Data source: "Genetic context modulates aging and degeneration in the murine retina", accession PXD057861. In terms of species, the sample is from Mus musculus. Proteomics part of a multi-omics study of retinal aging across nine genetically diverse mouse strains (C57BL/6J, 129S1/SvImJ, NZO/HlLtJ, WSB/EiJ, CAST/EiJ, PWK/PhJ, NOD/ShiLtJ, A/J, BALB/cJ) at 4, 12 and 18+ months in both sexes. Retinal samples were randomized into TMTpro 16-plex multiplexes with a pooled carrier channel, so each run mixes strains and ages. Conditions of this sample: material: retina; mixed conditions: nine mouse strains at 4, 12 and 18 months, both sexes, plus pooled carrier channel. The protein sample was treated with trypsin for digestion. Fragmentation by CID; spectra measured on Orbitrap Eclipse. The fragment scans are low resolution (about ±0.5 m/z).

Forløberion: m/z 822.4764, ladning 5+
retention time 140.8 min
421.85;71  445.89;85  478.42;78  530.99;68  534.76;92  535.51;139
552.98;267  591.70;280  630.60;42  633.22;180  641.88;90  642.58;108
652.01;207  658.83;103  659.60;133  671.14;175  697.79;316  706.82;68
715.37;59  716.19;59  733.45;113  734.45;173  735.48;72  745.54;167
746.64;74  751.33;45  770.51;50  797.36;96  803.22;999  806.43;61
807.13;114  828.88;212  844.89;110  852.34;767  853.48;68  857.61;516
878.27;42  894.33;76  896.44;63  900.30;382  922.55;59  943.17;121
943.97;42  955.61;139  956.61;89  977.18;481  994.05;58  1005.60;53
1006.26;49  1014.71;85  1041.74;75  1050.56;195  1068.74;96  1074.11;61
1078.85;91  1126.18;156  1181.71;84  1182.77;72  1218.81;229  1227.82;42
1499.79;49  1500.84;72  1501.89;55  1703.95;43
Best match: [TMTpro]-LLDVPILLTEQYPEGLGPTVPELGAQGIRPVSK[TMTpro]
Match probability: 99%
Formula: C176[13C]14H313N41[15N]4O54; Theoretical neutral mass: 4107.3481 Da; Precursor error: -0.6 ppm; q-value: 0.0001; Organism: Mus musculus; Measured neutral mass: 4107.346 Da; Residues the ladder does not order: L1-V4, P5-I6, P13-L16, P18-T19, P21-E22, A25-Q26, G27-I28, P30-K33
Annotation: y4 734.45, y5++ 445.89, y7++ 530.99, y9++ 630.60, y10++ 658.83, y11++ 715.37, y13++ 828.88, y14++ 878.27, y16++ 977.18, y16+++ 652.01, y17++ 1005.60, y17+++ 671.14, y21+++ 803.22, y22+++ 857.61, y23+++ 900.30, y24+++ 943.17, b4 745.54, b6 955.61, b7 1068.74, b8 1181.71, b9++ 641.88, b12++ 852.34, b17++ 1078.85, b16++ or b7-H2O 1050.56, y4 iso1 735.48, b4 iso1 746.64, b6 iso1 956.61, b8 iso1 1182.77